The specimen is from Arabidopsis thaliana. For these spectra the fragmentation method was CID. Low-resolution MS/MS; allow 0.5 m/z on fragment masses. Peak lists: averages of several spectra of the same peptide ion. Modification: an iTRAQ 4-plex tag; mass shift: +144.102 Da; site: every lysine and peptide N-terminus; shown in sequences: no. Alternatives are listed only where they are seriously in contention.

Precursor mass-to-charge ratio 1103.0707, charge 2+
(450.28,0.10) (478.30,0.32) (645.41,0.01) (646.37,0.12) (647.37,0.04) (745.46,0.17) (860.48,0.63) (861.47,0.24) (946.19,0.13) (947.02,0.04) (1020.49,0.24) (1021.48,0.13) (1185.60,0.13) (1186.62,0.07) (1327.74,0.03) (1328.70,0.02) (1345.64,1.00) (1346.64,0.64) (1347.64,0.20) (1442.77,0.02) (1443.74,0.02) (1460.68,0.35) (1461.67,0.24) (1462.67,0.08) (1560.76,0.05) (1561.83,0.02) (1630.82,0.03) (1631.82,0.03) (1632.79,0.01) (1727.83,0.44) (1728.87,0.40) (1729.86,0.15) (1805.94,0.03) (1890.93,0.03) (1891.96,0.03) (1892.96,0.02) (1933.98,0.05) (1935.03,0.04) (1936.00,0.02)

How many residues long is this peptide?
19 residues in total.

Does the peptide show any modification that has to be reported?
Modifications to report: none.

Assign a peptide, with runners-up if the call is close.
GIYPAVDPLDSTSTMLQPR 0.99

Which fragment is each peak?
y9 (1020.49), y12 (1345.64), y13 (1460.68), y15 (1630.82), y16 (1727.83), y17 (1890.93), y17^2+ (946.19), b3 (478.30), b5 (646.37), b7 (860.48), b10 (1185.60), b14 (1561.83), b16 (1805.94), b17 (1933.98), y12-H2O (1327.74), a3 (450.28), b6 or y6 (745.46), b5 isotope (647.37), b7 isotope (861.47), y9 isotope (1021.48), b10 isotope (1186.62), y12 isotope (1346.64), y13 isotope (1461.67), y15 isotope (1631.82), y16 isotope (1728.87), y17 isotope (1891.96), b17 isotope (1935.03)